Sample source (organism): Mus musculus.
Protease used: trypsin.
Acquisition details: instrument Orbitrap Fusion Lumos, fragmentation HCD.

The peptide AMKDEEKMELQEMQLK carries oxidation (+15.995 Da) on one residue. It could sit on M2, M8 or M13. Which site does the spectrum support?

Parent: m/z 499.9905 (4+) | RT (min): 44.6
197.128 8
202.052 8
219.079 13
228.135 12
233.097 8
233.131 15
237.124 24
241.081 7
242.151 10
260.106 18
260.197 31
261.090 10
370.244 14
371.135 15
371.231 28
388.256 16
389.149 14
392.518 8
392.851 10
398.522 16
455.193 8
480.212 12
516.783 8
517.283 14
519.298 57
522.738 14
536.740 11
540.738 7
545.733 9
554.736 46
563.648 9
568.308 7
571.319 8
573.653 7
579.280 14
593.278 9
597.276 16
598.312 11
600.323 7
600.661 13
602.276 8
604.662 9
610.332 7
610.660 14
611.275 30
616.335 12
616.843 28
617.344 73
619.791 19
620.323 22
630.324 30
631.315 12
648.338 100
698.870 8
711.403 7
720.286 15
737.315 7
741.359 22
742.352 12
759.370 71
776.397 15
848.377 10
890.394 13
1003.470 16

Evidence: b_2 at 219.079, b_6 at 720.286 and b_7 at 848.377. Fits M2. Does not fit M8. M2, not M13, is consistent with y_4 at 519.298, b_9(2+) at 554.736 and y_5 at 648.338. Answer: M2 (AM[Oxidation]KDEEKMELQEMQLK).

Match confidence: 99%
Interpreted peaks:
219.079: b_2
233.097: internal ME-CO
242.151: internal LQ
260.106: internal MQ
260.197: y_2
261.090: internal ME
370.244: y_3-H2O
371.135: internal QEM-H2O
371.231: y_3-NH3
388.256: y_3
389.149: internal QEM
519.298: y_4
545.733: b_9-H2O(2+)
554.736: b_9(2+)
602.276: b_10-H2O(2+)
611.275: b_10(2+)
630.324: y_5-H2O
631.315: y_5-NH3
648.338: y_5
720.286: b_6
759.370: y_6-NH3
776.397: y_6
848.377: b_7